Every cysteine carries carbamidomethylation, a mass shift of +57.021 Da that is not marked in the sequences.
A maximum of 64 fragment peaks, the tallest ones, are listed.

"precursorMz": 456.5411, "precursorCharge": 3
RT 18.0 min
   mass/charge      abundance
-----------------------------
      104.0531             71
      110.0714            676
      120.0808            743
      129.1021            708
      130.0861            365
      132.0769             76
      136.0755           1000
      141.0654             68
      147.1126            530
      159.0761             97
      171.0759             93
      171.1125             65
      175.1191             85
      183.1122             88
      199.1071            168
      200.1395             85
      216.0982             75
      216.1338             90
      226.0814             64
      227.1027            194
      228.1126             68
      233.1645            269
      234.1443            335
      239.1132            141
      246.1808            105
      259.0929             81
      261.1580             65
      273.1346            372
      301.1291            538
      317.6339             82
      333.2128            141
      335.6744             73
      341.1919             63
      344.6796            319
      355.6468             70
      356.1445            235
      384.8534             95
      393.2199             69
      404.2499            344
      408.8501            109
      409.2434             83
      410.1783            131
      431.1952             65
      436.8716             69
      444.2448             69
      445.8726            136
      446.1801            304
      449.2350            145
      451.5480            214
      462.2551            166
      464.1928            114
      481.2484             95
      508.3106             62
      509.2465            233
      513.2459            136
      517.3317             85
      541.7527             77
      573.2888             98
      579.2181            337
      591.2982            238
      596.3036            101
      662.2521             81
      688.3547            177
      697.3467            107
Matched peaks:
147.1126	y1
234.1443	y2
333.2128	y3
462.2551	y4
591.2982	y5
688.3547	y6
344.6796	y6²⁺
301.1291	b2
464.1928	b3
579.2181	b4
129.1021	y1-H2O
130.0861	y1-NH3
216.1338	y2-H2O
444.2448	y4-H2O
573.2888	y5-H2O
335.6744	y6-H2O²⁺
446.1801	b3-H2O
662.2521	b5-H2O
273.1346	a2
171.1125	internal-TP-CO
199.1071	internal-TP
227.1027	internal-PE
259.0929	internal-EE
356.1445	internal-PEE
110.0714	imm(H)
136.0755	imm(Y)
Best candidate: HYYDTPEEVSK 0.99
Mods: none
Calculated mass: 1366.6041 Da
Precursor error: -1.9 ppm
Cleavages seen: 9 of 10
From protein: C3/C5 convertase (LOC106569366, A0ABM3CUK0)
Residues: 210-220
Species: Salmo salar

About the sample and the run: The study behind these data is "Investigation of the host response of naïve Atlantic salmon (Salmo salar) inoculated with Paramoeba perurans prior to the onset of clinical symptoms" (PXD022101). The sample originates from Salmo salar. Conditions of this sample: material: blood serum. Peptides were generated by digestion with trypsin. Fragmentation was carried out by HCD, with Q Exactive as the instrument.